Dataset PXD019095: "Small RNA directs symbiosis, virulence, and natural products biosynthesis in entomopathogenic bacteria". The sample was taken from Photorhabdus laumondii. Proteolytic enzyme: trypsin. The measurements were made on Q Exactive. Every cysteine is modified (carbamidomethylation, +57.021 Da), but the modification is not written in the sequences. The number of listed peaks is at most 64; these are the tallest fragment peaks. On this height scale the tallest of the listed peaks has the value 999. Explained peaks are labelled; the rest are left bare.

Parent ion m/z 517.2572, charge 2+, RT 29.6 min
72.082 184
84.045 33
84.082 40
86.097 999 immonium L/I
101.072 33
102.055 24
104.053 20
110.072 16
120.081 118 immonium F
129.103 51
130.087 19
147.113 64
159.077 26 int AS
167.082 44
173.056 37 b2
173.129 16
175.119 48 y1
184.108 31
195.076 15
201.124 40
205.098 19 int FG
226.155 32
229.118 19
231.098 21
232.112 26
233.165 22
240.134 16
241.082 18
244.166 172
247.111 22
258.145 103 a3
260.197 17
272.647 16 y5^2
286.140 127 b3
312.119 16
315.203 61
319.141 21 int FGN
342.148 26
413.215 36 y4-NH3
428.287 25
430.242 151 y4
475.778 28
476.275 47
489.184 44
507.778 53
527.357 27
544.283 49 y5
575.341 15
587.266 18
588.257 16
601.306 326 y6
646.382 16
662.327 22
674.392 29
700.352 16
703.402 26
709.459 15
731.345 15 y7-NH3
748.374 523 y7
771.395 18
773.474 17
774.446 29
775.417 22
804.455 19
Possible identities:
1. DGIFGNPASR (99%)
Formula: C44H68N14O15 | Precursor error: +1.0 ppm | Cleavages seen: 6 of 9 | Species: Photorhabdus laumondii | Neutral mass: 1032.500 Da